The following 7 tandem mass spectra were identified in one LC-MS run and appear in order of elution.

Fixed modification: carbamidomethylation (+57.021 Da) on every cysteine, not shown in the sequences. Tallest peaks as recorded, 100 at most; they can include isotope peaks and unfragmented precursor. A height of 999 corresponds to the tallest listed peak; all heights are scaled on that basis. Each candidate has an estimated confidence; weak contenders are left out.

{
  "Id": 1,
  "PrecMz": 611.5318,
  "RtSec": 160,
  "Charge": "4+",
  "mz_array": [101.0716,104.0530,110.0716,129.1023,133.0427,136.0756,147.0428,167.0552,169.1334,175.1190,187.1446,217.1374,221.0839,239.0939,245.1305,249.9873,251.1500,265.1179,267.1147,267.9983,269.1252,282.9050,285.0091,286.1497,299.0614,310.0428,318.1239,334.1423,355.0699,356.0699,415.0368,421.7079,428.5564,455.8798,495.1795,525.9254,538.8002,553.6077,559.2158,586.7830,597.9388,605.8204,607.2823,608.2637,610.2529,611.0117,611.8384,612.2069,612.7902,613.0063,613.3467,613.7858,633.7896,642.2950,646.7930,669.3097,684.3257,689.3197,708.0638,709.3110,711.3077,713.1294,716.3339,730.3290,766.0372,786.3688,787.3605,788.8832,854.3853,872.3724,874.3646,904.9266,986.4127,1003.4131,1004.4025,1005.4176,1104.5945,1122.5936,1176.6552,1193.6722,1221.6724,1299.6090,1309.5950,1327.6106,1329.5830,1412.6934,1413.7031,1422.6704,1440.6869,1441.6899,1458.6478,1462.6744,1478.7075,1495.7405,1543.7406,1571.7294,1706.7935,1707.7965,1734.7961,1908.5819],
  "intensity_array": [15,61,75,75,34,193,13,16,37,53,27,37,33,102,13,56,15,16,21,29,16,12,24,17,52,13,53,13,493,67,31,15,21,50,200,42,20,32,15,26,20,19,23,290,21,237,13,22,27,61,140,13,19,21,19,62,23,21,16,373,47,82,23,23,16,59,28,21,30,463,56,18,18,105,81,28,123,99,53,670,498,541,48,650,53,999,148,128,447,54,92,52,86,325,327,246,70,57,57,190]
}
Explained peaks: 1412.6934 -> a12, 1327.6106 -> b11, 1299.6090 -> a11, 872.3724 -> y6, 1440.6869 -> b12, 709.3110 -> y5, 1543.7406 -> a13, 608.2637 -> y4, 1571.7294 -> b13, 495.1795 -> y3, 136.0756 -> imm(Y), 1413.7031 -> a12 isotope, 1422.6704 -> b12-H2O, 1003.4131 -> y7, 110.0716 -> imm(H), 1706.7935 -> a14, 104.0530 -> imm(M), 786.3688 -> b13++, 1707.7965 -> a14 isotope, 1734.7961 -> b14, 1441.6899 -> b12 isotope, 175.1190 -> y1, 318.1239 -> y2-NH3, 1309.5950 -> b11-H2O, 133.0427 -> imm(C(cam)), 788.8832 -> y12-H2O++, 646.7930 -> y10-H2O++, 286.1497 -> b2, 269.1252 -> b2-NH3
Putative peptide: ERMNGTCRKGHLMYTLCCR
Probability: 0.90
Close rivals: none found
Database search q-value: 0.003

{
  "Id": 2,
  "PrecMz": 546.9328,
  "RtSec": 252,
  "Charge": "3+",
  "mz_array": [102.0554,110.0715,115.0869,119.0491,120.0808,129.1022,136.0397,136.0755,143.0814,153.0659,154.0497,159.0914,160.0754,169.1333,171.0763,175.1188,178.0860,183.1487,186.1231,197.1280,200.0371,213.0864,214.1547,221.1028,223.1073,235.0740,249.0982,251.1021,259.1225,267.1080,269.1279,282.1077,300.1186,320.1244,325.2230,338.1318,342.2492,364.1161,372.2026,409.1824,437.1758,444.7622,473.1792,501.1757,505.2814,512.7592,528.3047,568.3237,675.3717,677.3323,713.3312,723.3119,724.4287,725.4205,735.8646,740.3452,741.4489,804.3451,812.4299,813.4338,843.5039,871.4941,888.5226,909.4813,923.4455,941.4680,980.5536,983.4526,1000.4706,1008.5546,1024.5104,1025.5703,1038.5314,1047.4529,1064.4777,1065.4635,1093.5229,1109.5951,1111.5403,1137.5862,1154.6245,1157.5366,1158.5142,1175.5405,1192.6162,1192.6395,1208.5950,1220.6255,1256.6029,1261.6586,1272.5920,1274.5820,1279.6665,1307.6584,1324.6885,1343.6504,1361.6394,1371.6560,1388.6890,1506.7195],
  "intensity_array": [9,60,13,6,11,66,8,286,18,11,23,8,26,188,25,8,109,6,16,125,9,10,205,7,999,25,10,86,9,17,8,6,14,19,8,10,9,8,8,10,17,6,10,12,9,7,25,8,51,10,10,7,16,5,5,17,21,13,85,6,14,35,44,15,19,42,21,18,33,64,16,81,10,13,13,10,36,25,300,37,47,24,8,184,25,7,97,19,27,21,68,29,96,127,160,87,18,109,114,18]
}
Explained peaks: 223.1073 -> a2, 136.0755 -> imm(Y), 214.1547 -> y2, 1324.6885 -> y11-CH4SO, 1388.6890 -> y11, 1371.6560 -> y11-NH3, 251.1021 -> b2, 1025.5703 -> y8, 1008.5546 -> y8-NH3, 110.0715 -> imm(H), 1154.6245 -> y9, 888.5226 -> y7, 1137.5862 -> y9-NH3, 871.4941 -> y7-NH3, 235.0740 -> int(SM(+15.99)), 528.3047 -> int(RWGK), 741.4489 -> y6, 320.1244 -> b3-H2O, 1361.6394 -> b11-CH4SO, 267.1080 -> int(EH), 186.1231 -> int(GK), 724.4287 -> y6-NH3, 501.1757 -> int(SM(+15.99)EH), 120.0808 -> imm(F), 338.1318 -> b3, 249.0982 -> int(EH-H2O), 713.3312 -> b11++, 102.0554 -> imm(E), 342.2492 -> y3, 325.2230 -> y3-NH3, 159.0914 -> imm(W), 568.3237 -> y5-NH3, 372.2026 -> int(WGK), 364.1161 -> int(SM(+15.99)E), 444.7622 -> y7++
Putative peptide: SYSM(+15.99)EHFRWGKPV-(-0.98)
Probability: 0.99
Close rivals: none found
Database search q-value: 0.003

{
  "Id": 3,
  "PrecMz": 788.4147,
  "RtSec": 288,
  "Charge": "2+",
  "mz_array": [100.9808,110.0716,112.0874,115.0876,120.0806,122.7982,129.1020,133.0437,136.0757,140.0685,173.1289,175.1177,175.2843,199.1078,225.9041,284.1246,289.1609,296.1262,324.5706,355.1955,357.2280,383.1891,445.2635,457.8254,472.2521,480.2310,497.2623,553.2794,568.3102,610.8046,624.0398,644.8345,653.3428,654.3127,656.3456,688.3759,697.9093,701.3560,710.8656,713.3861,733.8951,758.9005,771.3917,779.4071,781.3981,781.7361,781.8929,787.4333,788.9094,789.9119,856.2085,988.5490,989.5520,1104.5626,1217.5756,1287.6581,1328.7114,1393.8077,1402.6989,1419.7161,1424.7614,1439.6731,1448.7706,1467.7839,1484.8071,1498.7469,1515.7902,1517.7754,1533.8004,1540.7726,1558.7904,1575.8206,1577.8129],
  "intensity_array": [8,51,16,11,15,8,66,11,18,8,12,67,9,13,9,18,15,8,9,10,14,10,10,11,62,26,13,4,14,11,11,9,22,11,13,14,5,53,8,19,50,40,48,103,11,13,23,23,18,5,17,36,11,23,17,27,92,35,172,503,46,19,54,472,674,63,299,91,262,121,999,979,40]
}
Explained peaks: 1575.8206 -> precursor, 779.4071 -> precursor-H2O++, 175.1177 -> y1, 472.2521 -> b4, 701.3560 -> b11++, 1287.6581 -> b10, 1104.5626 -> y8, 112.0874 -> imm(R-NH3), 289.1609 -> y2, 568.3102 -> b5-NH3, 357.2280 -> b3, 173.1289 -> a2, 133.0437 -> imm(C(cam)), 445.2635 -> y3
Putative peptide: LSRDLICLCRNR
Probability: 0.90
Close rivals: none found
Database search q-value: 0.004

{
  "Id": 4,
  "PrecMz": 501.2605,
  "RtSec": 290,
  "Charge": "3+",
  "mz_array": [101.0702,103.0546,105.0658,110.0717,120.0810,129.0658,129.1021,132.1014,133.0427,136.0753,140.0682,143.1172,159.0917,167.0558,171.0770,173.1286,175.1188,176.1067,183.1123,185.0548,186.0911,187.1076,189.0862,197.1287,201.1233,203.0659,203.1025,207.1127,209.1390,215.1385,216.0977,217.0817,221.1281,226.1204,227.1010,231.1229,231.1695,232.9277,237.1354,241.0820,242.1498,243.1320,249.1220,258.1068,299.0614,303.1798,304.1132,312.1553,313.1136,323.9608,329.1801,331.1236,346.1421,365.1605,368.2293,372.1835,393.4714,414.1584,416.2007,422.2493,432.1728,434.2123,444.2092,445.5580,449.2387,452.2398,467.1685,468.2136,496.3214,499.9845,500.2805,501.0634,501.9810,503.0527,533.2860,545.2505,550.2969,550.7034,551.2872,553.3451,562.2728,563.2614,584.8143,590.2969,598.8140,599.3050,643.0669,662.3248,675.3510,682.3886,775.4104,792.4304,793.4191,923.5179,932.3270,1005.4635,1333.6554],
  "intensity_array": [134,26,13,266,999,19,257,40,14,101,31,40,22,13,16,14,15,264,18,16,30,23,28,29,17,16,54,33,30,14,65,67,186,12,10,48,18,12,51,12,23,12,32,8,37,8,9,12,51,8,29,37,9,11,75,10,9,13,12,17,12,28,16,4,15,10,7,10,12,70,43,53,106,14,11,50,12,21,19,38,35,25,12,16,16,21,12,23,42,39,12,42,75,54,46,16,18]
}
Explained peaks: 120.0810 -> imm(F), 110.0717 -> imm(H), 221.1281 -> a2, 101.0702 -> imm(Q), 368.2293 -> y3, 793.4191 -> y7-NH3, 217.0817 -> int(TD), 216.0977 -> int(SQ), 923.5179 -> y8, 237.1354 -> int(HV), 313.1136 -> int(DSQ-H2O), 792.4304 -> y7-H2O, 132.1014 -> y1, 682.3886 -> y6, 553.3451 -> y5, 331.1236 -> int(DSQ), 249.1220 -> b2, 209.1390 -> int(HV-CO), 329.1801 -> int(SQL), 189.0862 -> int(TD-CO), 242.1498 -> int(QL), 231.1695 -> y2, 422.2493 -> int(GKHV), 203.0659 -> int(DS), 185.0548 -> int(DS-H2O), 444.2092 -> int(DSQL), 432.1728 -> int(TDSQ), 496.3214 -> y4, 304.1132 -> int(TDS), 346.1421 -> b3-H2O, 258.1068 -> int(QE)
Putative peptide: FTDSQLQEGKHVI
Probability: 0.99
Close rivals: none found
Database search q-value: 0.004

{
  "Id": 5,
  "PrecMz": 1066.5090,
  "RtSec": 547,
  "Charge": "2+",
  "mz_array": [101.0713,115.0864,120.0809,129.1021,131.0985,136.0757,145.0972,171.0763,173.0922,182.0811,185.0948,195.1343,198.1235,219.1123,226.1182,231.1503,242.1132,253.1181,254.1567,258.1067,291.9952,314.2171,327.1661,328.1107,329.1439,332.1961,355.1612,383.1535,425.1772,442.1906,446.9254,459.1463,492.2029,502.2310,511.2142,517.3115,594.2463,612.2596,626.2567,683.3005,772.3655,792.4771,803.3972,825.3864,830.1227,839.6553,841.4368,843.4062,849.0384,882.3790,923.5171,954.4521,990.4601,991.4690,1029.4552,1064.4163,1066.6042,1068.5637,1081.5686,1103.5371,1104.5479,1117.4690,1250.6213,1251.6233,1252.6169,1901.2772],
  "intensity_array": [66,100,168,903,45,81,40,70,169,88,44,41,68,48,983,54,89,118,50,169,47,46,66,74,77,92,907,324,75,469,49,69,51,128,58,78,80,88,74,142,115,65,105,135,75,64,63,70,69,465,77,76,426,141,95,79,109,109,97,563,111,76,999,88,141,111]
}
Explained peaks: 1250.6213 -> b11, 355.1612 -> int(PQE), 1103.5371 -> b10, 442.1906 -> int(PQES), 882.3790 -> y8, 990.4601 -> b9, 120.0809 -> imm(F), 991.4690 -> b9 isotope, 825.3864 -> b8-H2O, 502.2310 -> int(FPQE), 253.1181 -> y2, 772.3655 -> b7, 1104.5479 -> b10 isotope, 1029.4552 -> y9, 332.1961 -> int(AFI), 182.0811 -> y1, 1251.6233 -> b11 isotope, 136.0757 -> imm(Y), 626.2567 -> b6-H2O, 328.1107 -> b3, 843.4062 -> b8, 459.1463 -> b4, 101.0713 -> imm(Q), 314.2171 -> int(KGK), 185.0948 -> a2
Putative peptide: (-17.03)-QTDMKGKAFIFPQESSTAY
Probability: 0.99
Close rivals: none found
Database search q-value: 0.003

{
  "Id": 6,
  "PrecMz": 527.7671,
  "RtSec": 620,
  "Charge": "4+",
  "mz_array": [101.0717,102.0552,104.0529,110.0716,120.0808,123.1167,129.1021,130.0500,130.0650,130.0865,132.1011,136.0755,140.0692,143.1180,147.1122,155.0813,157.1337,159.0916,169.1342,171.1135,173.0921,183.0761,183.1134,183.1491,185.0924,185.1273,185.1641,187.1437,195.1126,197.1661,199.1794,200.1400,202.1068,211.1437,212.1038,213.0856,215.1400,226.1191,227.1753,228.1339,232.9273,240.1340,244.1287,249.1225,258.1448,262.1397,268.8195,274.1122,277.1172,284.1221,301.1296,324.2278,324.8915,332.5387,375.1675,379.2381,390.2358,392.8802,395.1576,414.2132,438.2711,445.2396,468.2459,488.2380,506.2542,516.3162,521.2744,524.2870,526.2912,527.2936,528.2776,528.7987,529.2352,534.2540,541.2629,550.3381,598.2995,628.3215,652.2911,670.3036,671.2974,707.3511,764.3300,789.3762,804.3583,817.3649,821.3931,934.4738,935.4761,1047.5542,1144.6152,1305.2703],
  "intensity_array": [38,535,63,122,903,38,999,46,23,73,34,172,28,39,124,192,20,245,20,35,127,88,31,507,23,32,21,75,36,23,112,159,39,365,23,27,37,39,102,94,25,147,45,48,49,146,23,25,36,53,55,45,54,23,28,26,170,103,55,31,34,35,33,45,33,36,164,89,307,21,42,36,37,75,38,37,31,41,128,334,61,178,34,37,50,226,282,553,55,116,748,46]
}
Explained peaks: 129.1021 -> y1-H2O, 120.0808 -> imm(F), 1144.6152 -> y9, 934.4738 -> y7, 102.0552 -> a1, 183.1491 -> int(PL-CO), 211.1437 -> int(PL), 670.3036 -> b6-H2O, 821.3931 -> y6, 159.0916 -> imm(W), 817.3649 -> b7-H2O, 707.3511 -> y5, 390.2358 -> y3, 521.2744 -> y4, 200.1400 -> int(LN-CO), 240.1340 -> int(EK-H2O), 262.1397 -> y2, 173.0921 -> a2, 147.1122 -> y1, 1047.5542 -> y8, 199.1794 -> int(LL-CO), 227.1753 -> int(LL), 228.1339 -> int(LN), 524.2870 -> y8++, 183.0761 -> b2-H2O, 534.2540 -> int(EKEF), 130.0865 -> y1-NH3, 104.0529 -> imm(M), 671.2974 -> b6-NH3, 301.1296 -> int(NW), 935.4761 -> y7 isotope, 284.1221 -> b3-H2O, 804.3583 -> y6-NH3, 258.1448 -> int(EK), 249.1225 -> int(EF-CO), 324.2278 -> int(PLL), 244.1287 -> y2-H2O, 628.3215 -> y10-H2O++, 541.2629 -> b5-H2O, 277.1172 -> int(EF), 438.2711 -> int(PLLN), 414.2132 -> int(LNW), 375.1675 -> int(MKD), 527.2936 -> int(LLNW)
Putative peptide: EATEKEFEPLLNWMKDK
Probability: 0.99
Close rivals: none found
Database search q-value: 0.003

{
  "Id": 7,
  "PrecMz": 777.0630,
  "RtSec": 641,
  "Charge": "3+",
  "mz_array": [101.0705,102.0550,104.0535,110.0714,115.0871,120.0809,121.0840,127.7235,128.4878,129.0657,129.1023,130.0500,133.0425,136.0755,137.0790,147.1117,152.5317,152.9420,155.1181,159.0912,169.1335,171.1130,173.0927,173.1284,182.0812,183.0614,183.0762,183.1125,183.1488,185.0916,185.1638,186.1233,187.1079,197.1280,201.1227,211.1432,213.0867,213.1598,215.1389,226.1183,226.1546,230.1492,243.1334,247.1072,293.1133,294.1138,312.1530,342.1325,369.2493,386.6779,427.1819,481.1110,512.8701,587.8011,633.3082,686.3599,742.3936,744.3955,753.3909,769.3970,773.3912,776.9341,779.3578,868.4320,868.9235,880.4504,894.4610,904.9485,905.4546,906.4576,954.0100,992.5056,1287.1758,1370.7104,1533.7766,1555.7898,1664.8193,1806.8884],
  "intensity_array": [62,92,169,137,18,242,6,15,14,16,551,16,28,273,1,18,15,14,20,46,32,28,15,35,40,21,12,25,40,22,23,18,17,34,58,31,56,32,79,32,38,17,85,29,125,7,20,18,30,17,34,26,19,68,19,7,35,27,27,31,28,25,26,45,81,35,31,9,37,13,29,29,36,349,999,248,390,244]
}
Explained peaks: 1533.7766 -> b15, 1664.8193 -> b16, 1370.7104 -> b14, 136.0755 -> imm(Y), 1806.8884 -> b18, 104.0535 -> imm(M), 293.1133 -> y2-H2O, 102.0550 -> imm(E), 243.1334 -> int(LE), 215.1389 -> int(LE-CO), 587.8011 -> b12++, 101.0705 -> int(GA-CO), 868.4320 -> b17++, 182.0812 -> y1, 197.1280 -> int(PV), 213.1598 -> int(VL), 226.1183 -> int(GAP), 169.1335 -> int(PV-CO), 171.1130 -> int(AV), 185.1638 -> int(VL-CO), 633.3082 -> int(PVYMAA), 186.1233 -> b2, 129.0657 -> int(GA), 294.1138 -> y2-H2O isotope, 137.0790 -> imm(Y) isotope
Putative peptide: KGNYAERVGAGAPVYMAAVLEY
Probability: 0.90
Close rivals: none found
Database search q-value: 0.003

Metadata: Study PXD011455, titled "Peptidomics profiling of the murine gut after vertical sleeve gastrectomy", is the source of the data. The biological source of the sample is Mus musculus. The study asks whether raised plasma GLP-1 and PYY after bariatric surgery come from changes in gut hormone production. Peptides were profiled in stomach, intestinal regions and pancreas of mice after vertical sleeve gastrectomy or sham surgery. Conditions of this sample: extract: 80% acetonitrile supernatant, HLB solid phase extraction, reduced and alkylated peptides. Data were acquired on peptides that had not been treated with a protease. Acquired on Q Exactive.